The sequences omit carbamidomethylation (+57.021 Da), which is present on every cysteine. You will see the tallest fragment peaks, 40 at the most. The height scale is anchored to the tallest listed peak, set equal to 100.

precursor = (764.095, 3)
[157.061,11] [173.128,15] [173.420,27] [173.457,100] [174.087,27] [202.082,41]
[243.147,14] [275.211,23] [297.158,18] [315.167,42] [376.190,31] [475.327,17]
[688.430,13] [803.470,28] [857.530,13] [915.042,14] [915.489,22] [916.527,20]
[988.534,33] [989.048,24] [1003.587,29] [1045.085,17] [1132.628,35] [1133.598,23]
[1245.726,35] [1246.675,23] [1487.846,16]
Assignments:
ion	m/z
y2 +KK	275.211
y4 +SI	475.327
y6 +NV	688.430
y7 +D	803.470
y9 +SI	1003.587
y10 +E	1132.628
y11 +I	1245.726
y13 +NK	1487.846
y15++ +LI	857.530
y16++ +D	915.042
y18++ +LF	1045.085
b2 +NS	202.082
b3 +L	315.167
b3-H2O	297.158
a2	174.087
internal NK	243.147
internal LFD	376.190
Peptide matches:
1. NSLFDLINKIESIDNVSIKK, near certain, 99%
Molecular formula: C102H172N26O33
Calculated mass: 2289.2580 Da
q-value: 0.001
Protein: Nicotinate-nucleotide--dimethylbenzimidazole phosphoribosyltransferase (cobT, D5REF1)
Residues: 5-24
Species: Fusobacterium nucleatum
Observed mass: 2289.263 Da

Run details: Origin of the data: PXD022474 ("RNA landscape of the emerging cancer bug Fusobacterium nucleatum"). The sample comes from Fusobacterium nucleatum subsp. nucleatum ATCC 23726. Sample details: strain: ATCC 23726. The sample was digested using trypsin. The spectra come from Orbitrap Fusion, and fragmentation was by HCD.